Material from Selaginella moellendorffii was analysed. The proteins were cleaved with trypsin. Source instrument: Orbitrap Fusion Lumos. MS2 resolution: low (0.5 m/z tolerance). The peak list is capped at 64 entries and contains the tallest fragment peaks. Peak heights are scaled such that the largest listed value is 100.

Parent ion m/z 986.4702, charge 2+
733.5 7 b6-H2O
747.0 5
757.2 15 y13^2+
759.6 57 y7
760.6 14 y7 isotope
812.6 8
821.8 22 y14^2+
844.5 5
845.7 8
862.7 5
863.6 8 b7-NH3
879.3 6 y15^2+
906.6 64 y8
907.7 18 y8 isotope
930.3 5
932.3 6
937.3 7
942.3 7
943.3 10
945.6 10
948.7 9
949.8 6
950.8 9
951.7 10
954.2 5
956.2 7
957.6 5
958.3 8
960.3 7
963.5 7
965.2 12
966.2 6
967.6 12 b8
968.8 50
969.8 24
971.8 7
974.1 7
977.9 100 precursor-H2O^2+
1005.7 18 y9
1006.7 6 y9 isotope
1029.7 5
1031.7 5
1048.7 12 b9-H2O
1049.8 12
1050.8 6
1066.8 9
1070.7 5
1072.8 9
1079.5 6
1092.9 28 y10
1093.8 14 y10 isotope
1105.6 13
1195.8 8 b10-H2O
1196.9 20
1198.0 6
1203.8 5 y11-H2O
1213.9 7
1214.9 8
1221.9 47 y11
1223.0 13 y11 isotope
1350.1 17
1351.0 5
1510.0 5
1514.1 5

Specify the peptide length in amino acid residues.
It contains 17 residues.

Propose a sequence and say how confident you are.
1) QSDEYKESVFPSEVTAR, confident

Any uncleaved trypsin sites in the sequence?
1, after K6.

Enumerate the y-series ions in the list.
y7, y8, y9, y10, y11, y13, y14 and y15.

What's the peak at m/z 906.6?
The ion at m/z 906.6 is y8, corresponding to the last 8 residues (FPSEVTAR), charge 1+.